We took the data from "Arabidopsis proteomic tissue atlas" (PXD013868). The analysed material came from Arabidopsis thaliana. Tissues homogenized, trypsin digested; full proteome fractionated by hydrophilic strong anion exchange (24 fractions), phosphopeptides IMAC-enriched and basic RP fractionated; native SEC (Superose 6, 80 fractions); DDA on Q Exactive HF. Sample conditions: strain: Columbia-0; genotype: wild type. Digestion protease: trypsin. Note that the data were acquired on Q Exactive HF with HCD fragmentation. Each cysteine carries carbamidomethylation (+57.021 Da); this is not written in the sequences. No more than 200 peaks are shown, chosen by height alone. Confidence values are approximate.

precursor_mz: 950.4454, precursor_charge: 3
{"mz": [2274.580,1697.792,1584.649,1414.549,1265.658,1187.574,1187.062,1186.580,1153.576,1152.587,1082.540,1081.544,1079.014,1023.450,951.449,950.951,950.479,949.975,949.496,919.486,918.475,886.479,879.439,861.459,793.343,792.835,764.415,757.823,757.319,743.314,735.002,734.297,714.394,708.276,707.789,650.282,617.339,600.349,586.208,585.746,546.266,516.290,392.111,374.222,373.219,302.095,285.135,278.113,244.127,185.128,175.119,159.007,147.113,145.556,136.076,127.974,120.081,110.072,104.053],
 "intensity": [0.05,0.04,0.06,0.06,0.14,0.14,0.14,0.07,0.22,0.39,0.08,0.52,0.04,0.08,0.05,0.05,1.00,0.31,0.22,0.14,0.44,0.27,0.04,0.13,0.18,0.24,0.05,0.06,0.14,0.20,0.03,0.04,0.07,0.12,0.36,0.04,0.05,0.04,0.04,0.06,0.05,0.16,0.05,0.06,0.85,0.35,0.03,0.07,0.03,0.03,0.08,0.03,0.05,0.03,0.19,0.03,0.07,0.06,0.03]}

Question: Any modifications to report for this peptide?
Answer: Yes, it carries oxidation on M10.

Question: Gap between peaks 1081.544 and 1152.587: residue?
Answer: Subtraction gives 71.043, which matches the residue mass of alanine (A) (71.037).

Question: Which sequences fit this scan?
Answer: SDVLHPCDVM(ox)EDVAIAYGFNNIPTR (confidence 99%)

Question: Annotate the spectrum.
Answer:
373.22	y3
1081.54	y9
918.48	y8
1152.59	y10
707.79	b12^2+
792.84	b14^2+
136.08	immonium Y
793.34	b14^2+ isotope
757.32	b13^2+
1265.66	y11
861.46	y7
175.12	y1
1023.45	b9
1082.54	y9 isotope
120.08	immonium F
714.39	y6
374.22	y3 isotope
757.82	b13^2+ isotope
1584.65	b14
1414.55	b12
585.75	b10^2+
110.07	immonium H
392.11	internal M(ox)ED
600.35	y5
650.28	b11^2+
185.13	internal AI
104.05	immonium M

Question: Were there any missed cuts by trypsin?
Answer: None.